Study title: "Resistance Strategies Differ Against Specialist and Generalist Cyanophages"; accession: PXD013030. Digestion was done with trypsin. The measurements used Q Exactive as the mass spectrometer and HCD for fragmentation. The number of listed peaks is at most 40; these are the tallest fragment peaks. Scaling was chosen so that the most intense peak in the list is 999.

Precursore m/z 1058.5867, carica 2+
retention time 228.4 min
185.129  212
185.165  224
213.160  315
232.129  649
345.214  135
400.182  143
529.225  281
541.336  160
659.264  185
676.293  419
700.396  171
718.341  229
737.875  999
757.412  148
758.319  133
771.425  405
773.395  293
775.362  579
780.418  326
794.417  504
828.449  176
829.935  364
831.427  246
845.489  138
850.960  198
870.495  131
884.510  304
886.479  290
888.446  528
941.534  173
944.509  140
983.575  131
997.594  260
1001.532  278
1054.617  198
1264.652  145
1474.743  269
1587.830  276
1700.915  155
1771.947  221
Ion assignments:
y2 +VN: 232.129
y3 +I: 345.214
b4: 400.182
b5 +E: 529.225
b6 +F: 676.293
b7 +V: 775.362
b8 +L: 888.446
b9 +L: 1001.532
b13: 1474.743
b13++: 737.875
b14 +I: 1587.830
b14++: 794.417
b15 +L: 1700.915
b15++: 850.960
b16 +A: 1771.947
b16++: 886.479
internal-LA: 185.129
internal-VL-CO: 185.165
internal-VL: 213.160
Match: (+57.02)-LGGDEFVLLTEKDILAIVN - very low or LGGD(+57.02)EFVLLTEKDILAIVN - very low
Neutral mass: 2115.159 Da